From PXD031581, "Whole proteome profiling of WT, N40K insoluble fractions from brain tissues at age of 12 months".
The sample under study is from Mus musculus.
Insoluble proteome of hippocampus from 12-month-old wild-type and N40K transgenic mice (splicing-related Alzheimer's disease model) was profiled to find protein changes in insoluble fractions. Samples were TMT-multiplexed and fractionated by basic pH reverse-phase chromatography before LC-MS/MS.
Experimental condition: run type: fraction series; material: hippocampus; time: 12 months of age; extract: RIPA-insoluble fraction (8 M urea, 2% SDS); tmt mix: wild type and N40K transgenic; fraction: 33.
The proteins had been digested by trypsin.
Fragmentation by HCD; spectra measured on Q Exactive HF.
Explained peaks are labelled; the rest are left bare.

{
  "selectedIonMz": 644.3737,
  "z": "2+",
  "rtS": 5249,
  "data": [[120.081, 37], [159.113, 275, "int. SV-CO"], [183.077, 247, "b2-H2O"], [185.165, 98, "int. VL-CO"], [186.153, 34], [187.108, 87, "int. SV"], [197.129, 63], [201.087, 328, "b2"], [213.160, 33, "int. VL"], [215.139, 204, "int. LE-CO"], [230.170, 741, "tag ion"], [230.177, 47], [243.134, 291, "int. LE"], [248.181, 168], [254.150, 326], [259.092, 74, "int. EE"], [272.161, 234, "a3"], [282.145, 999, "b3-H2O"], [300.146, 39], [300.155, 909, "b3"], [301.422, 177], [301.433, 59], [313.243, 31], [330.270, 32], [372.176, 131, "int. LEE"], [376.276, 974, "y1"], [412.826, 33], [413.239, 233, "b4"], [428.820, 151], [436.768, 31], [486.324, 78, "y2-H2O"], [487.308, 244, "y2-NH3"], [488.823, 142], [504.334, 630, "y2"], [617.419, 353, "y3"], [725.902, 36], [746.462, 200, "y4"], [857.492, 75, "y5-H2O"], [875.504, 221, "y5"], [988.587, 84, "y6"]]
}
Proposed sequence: [Acetyl]-ASVLEELQK[TMT6plex]
Confidence in the match: 0.99
Not ruled out: none found
PTMs: acetylation on the N-terminus and a TMT 6/10/11-plex tag on K9
Calculated mass: 1286.7285 Da
Matched intensity: 85%
Cleavages seen: 7 of 8
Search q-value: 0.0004
Source protein: Calcyclin-binding protein (Cacybp, Q9CXW3)
Organism: Mus musculus
Stretches of unproven order: A1-S2